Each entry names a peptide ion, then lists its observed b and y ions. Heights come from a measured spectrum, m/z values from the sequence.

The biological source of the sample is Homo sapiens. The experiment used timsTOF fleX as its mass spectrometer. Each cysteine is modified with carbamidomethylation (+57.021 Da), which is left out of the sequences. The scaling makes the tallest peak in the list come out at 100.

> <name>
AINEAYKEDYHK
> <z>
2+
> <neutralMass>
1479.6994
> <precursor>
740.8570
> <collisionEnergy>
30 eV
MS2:
284.172 <100>[y(2)] 299.171 <76>[b(3)] 428.214 <26>[b(4)] 447.235 <44>[y(3)] 562.262 <57>[y(4)] 691.305 <74>[y(5)] 982.463 <13>[y(7)] 1034.479 <50>[b(9)]
1053.500 <50>[y(8)] 1182.543 <47>[y(9)] 1197.542 <35>[b(10)] 1334.601 <22>[b(11)]

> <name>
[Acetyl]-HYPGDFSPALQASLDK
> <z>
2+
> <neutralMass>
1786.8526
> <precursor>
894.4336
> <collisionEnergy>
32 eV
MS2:
533.293 <100>[y(5)] 661.352 <94>[y(6)] 774.436 <35>[y(7)] 1014.432 <34>[b(9)] 1127.516 <19>[b(10)] 1255.574 <44>[b(11)]

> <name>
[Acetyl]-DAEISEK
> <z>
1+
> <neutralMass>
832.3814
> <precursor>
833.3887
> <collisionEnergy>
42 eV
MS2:
229.082 <55>[b(2)] 276.155 <28>[y(2)] 358.124 <68>[b(3)] 363.187 <78>[y(3)] 471.209 <74>[b(4)] 476.271 <70>[y(4)] 558.241 <25>[b(5)] 605.314 <100>[y(5)]
687.283 <27>[b(6)]

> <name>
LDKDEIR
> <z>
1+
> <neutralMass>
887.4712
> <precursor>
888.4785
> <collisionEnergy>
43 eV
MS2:
417.246 <35>[y(3)] 472.240 <63>[b(4)] 601.283 <25>[b(5)] 660.367 <100>[y(5)] 775.394 <40>[y(6)]

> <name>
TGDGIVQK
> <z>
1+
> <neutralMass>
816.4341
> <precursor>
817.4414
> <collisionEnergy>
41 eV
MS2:
275.171 <90>[y(2)] 331.125 <52>[b(4)] 374.240 <99>[y(3)] 444.209 <78>[b(5)] 544.345 <51>[y(5)] 659.372 <53>[y(6)] 671.336 <100>[b(7)] 716.394 <77>[y(7)]

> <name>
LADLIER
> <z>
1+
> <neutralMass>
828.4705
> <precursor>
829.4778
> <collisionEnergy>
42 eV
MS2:
413.239 <100>[b(4)] 417.246 <54>[y(3)] 530.330 <37>[y(4)] 645.357 <26>[y(5)] 655.366 <21>[b(6)]

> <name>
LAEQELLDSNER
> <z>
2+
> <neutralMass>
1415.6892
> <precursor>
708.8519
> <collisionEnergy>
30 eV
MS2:
304.162 <58>[y(2)] 314.171 <60>[b(3)] 418.204 <67>[y(3)] 442.230 <94>[b(4)] 505.237 <100>[y(4)] 571.272 <65>[b(5)] 620.263 <99>[y(5)] 684.356 <87>[b(6)]
733.348 <51>[y(6)] 797.440 <44>[b(7)] 846.432 <98>[y(7)] 912.467 <55>[b(8)] 975.474 <43>[y(8)] 999.499 <40>[b(9)] 1103.533 <64>[y(9)] 1232.575 <36>[y(10)]
1303.612 <17>[y(11)]